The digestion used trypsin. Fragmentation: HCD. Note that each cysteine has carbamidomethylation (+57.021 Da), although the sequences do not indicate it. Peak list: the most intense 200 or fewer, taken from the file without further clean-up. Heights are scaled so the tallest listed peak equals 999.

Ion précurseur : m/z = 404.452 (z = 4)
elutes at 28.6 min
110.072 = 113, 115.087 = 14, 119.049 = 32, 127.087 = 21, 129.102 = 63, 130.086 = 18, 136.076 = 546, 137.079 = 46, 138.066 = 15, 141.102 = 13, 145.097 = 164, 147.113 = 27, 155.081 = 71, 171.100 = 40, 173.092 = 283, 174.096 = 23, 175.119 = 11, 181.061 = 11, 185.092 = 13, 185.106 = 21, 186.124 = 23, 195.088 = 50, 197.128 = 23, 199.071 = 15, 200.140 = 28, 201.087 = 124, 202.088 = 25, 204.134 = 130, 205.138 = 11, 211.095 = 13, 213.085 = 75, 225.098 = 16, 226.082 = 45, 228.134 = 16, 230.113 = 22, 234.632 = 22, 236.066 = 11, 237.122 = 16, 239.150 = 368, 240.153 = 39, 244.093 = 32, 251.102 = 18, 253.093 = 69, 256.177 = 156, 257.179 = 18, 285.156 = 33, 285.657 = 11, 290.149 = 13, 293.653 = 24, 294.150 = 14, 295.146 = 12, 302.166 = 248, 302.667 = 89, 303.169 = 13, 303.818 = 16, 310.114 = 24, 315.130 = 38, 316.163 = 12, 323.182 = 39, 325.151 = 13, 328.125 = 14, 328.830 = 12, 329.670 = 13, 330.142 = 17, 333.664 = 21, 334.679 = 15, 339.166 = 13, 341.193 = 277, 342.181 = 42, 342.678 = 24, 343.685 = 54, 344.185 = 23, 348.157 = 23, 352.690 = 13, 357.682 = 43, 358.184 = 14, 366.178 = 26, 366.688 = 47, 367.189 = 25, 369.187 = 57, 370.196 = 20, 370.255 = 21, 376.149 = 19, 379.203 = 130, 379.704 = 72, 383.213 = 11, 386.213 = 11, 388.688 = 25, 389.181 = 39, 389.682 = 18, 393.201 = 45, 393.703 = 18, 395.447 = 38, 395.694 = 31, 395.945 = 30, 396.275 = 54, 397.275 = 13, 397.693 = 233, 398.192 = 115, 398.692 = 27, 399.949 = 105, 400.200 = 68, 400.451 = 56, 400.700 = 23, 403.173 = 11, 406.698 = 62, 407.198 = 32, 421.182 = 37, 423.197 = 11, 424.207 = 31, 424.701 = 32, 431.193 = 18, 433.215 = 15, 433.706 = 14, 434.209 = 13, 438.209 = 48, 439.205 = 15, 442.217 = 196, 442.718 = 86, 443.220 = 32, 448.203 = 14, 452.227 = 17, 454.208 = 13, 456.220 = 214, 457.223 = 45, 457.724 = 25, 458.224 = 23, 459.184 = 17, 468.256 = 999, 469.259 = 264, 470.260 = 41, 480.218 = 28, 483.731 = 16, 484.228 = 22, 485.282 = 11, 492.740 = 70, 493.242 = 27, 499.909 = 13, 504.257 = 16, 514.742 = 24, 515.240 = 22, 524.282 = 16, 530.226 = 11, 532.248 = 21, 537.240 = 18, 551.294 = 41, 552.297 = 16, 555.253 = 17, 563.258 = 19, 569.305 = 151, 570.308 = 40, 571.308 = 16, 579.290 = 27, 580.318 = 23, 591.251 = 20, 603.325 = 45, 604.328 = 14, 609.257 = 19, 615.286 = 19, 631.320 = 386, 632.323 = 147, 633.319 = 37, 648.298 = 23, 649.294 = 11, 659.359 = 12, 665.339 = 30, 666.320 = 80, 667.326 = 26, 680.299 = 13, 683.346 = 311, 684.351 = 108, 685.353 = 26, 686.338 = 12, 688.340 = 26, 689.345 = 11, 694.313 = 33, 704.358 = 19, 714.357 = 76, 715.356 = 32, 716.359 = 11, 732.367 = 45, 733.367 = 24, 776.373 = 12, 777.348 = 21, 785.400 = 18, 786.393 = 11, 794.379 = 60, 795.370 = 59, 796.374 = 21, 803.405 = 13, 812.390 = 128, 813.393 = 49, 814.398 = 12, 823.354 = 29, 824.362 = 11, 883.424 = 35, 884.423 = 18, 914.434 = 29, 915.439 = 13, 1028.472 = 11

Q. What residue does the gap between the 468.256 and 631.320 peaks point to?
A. Subtraction gives 163.064, which matches the residue mass of tyrosine (Y) (163.063).

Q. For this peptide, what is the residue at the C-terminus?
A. Residue: lysine (K).

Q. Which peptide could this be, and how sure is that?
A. VRPDYTAQ(deam)NLDHGK [0.98]

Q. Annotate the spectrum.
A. 468.26 -> b4, 136.08 -> Imm-Y, 631.32 -> b5, 239.15 -> b2-NH3, 683.35 -> y6, 173.09 -> int TA, 341.19 -> y3, 469.26 -> b4 M+1, 397.69 -> y7-H2O++, 456.22 -> y4, 442.22 -> y8++, 145.10 -> int TA-CO, 256.18 -> b2, 569.31 -> y5, 632.32 -> b5 M+1, 204.13 -> y2, 812.39 -> y7, 201.09 -> int AQ(deam), 398.19 -> y7-H2O++ M+1, 110.07 -> Imm-H, 684.35 -> y6 M+1, 399.95 -> prec-H2O++++, 442.72 -> y8++ M+1, 666.32 -> y6-NH3, 714.36 -> b6-H2O, 213.09 -> int PD, 155.08 -> int TA-H2O, 492.74 -> y9++, 253.09 -> int DH, 400.20 -> prec-NH3++++, 129.10 -> y1-H2O, 406.70 -> y7++, 794.38 -> y7-H2O, 795.37 -> y7-NH3, 369.19 -> int RPD, 400.45 -> prec-NH3++++ M+1, 195.09 -> int HG, 813.39 -> y7 M+1, 438.21 -> y4-H2O, 366.69 -> b6++, 137.08 -> Imm-Y M+1, 393.20 -> b7-H2O++, 457.22 -> y4 M+1, 603.33 -> a5, 732.37 -> b6, 357.68 -> b6-H2O++, 342.18 -> y6++, 470.26 -> b4 M+2, 551.29 -> y5-H2O, 570.31 -> y5 M+1, 171.10 -> y3++, 240.15 -> b2-NH3 M+1, 323.18 -> y3-H2O, 315.13 -> int AQ(deam)N, 883.42 -> y8, 285.16 -> y5++, 407.20 -> y7++ M+1, 715.36 -> b6-H2O M+1, 443.22 -> y8++ M+2, 244.09 -> int Q(deam)N, 665.34 -> y6-H2O, 914.43 -> b8-H2O, 480.22 -> int NLDH, 200.14 -> int NL-CO, 493.24 -> y9++ M+1, 147.11 -> y1, 398.69 -> y7-H2O++ M+2, 667.33 -> y6-NH3 M+1, 366.18 -> int LDH, 685.35 -> y6 M+2, 367.19 -> b6++ M+1, 514.74 -> b9-H2O++, 733.37 -> b6 M+1, 310.11 -> int DHG, 174.10 -> int TA M+1, 186.12 -> y2-H2O, 458.22 -> y4 M+2, 400.70 -> prec-NH3++++ M+2, 484.23 -> y9-NH3++, 234.63 -> b4++, 515.24 -> b9-H2O++ M+1, 532.25 -> int RPDY, 796.37 -> y7-NH3 M+1, 333.66 -> y6-NH3++, 376.15 -> int PDY, 884.42 -> y8 M+1, 130.09 -> y1-NH3, 257.18 -> b2 M+1, 785.40 -> b7-H2O, 393.70 -> b7-H2O++ M+1, 228.13 -> int NL, 483.73 -> y9-H2O++, 552.30 -> y5-H2O M+1, 225.10 -> int DH-CO, 571.31 -> y5 M+2, 433.22 -> y8-H2O++, 358.18 -> b6-H2O++ M+1, 604.33 -> a5 M+1, 433.71 -> y8-NH3++, 915.44 -> b8-H2O M+1, 803.41 -> b7, 434.21 -> y8-NH3++ M+1, 185.09 -> int PD-CO, 328.83 -> y9+++, 814.40 -> y7 M+2, 316.16 -> b5++, 295.15 -> y8+++, 1028.47 -> b9-H2O, 716.36 -> b6-H2O M+2, 423.20 -> int LDHG, 205.14 -> y2 M+1, 285.66 -> y5++ M+1

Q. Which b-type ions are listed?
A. b2, b4, b5, b6 and b7.